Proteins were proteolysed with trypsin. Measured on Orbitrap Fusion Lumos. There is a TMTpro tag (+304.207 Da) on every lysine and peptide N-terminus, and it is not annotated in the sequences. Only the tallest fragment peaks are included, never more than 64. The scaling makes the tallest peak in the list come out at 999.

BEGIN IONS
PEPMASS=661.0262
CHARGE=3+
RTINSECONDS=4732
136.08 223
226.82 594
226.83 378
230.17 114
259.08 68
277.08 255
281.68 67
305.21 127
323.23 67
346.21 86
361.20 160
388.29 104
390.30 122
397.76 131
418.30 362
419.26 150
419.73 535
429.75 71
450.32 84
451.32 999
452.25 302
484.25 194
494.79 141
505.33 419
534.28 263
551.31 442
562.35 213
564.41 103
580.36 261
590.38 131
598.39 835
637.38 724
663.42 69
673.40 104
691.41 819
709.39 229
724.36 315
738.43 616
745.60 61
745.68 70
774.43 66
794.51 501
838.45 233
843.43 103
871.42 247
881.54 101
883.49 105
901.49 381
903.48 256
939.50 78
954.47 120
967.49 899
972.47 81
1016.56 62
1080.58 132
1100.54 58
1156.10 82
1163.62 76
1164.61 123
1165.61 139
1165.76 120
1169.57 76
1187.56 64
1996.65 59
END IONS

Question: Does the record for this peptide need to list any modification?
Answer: Yes, it is modified: oxidation on M4.

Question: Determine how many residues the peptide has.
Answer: 11 amino acid residues.

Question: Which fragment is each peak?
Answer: {"451.32": "y1 +K", "580.36": "y2 +E", "637.38": "y3 +G", "738.43": "y4 +T", "901.49": "y5 +Y", "418.30": "b1 +I", "505.33": "b2 +S", "691.41": "b3 +W", "838.45": "b4 +M(ox)", "967.49": "b5 +E", "1080.58": "b6 +I", "562.35": "y2-H2O", "281.68": "y2-H2O^2+", "883.49": "y5-H2O", "673.40": "b3-H2O", "390.30": "a1", "663.42": "a3", "259.08": "int(M(ox)E-H2O)", "277.08": "int(M(ox)E)", "136.08": "immonium Y", "305.21": "whole tag"}

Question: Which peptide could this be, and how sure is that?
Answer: ISWM(ox)EIYTGEK
Est. probability: 99%
Runners-up: none

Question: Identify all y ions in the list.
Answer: y1, y2, y3, y4 and y5.

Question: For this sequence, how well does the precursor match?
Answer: Theoretical m/z = 661.0247, thus error = +2.2 ppm.